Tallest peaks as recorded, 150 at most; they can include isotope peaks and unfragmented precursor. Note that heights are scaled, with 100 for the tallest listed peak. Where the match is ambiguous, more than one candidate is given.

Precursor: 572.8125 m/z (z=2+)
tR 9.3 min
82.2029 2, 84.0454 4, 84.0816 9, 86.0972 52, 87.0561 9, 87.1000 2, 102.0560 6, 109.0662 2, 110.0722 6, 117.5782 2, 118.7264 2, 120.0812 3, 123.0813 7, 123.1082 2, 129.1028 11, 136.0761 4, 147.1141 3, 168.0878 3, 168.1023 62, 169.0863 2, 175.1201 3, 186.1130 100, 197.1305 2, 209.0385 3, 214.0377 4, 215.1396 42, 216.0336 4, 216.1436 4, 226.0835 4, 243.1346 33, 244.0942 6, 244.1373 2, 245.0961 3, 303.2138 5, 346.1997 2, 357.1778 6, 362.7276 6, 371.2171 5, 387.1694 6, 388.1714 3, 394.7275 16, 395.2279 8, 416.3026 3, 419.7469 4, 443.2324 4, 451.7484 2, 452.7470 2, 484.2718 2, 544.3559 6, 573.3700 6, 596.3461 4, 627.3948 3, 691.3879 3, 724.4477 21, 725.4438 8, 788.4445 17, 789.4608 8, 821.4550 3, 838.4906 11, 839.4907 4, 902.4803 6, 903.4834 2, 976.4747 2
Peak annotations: y1+ (147.1141) | y2+ (303.2138) | y3+ (416.3026) | y4+ (544.3559) | y5+ (691.3879) | y5++ (346.1997) | y6+ (788.4445) | y6++ (394.7275) | y7+ (902.4803) | y7++ (451.7484) | b2+ (243.1346) | b3+ (357.1778) | y1-H2O+ (129.1028) | y5-CH4SO+ (627.3948) | y6-CH4SO+ (724.4477) | y6-CH4SO++ (362.7276) | y7-CH4SO+ (838.4906) | y7-CH4SO++ (419.7469) | y7-NH3++ (443.2324) | a2+ (215.1396) | imm. E-H2O (84.0454) | imm. K-NH3 (84.0816) | imm. L/I (86.0972) | imm. N (87.0561) | imm. E (102.0560) | imm. L/I M+1 (87.1000) | a2+ M+1 (216.1436) | b2+ M+1 (244.1373) | y6++ M+1 (395.2279) | y7-CH4SO+ M+1 (839.4907) | y7+ M+1 (903.4834)
Peptide candidates: {"LENPM(+15.99)QIRK": "99%"}
Mods: oxidation on M5
Elemental formula: C48H85N15O15S
Theoretical neutral mass: 1143.6070 Da
Error: +3.0 ppm
Intensity explained: 53%
Backbone bonds with an ion: 7 of 8
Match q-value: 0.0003
Protein: Large ribosomal subunit protein uL29 (rpmC, A0A0K2GAK8)
Location: 39-47

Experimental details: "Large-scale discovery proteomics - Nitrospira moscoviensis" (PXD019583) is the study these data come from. This sample is of Nitrospira moscoviensis origin. Digestion enzyme: trypsin. Measured on Q Exactive.